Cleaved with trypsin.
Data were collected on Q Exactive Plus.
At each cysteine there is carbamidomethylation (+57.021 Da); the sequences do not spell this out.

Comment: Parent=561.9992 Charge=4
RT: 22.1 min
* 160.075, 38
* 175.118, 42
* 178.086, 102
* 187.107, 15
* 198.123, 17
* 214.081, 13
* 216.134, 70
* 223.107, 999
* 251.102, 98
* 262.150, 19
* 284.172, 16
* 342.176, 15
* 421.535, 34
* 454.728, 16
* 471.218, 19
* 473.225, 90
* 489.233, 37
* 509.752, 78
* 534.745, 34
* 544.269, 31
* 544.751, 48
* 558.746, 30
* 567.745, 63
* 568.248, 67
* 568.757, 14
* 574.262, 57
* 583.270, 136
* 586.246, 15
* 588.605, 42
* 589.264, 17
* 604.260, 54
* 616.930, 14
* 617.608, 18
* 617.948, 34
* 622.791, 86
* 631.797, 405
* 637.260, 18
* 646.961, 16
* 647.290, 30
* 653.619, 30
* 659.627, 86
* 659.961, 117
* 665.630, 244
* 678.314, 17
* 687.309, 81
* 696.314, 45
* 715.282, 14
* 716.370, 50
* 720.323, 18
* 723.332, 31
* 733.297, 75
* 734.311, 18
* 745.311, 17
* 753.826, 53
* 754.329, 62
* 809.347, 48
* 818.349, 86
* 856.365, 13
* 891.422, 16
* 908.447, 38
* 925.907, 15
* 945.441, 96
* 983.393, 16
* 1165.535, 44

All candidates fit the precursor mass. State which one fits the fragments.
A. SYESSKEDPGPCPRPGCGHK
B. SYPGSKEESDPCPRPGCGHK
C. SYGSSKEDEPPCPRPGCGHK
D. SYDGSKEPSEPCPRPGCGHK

The answer is C.

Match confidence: very high
Interpreted peaks:
mz,ion
223.11,a2
631.80,y11++
665.63,y18+++
583.27,y10++
251.10,b2
818.35,y14++
687.31,y12-H2O++
216.13,int SK
754.33,y13++ isotope
753.83,y13++
809.35,y14-H2O++
696.31,y12++
1165.54,y10
588.61,y15+++
908.45,y8
421.54,y11+++
534.75,y9++
617.95,y16+++ isotope
617.61,y16+++
745.31,y13-NH3++
198.12,int SK-H2O
454.73,y8++
983.39,b9
284.17,y2
891.42,y8-NH3
925.91,y16++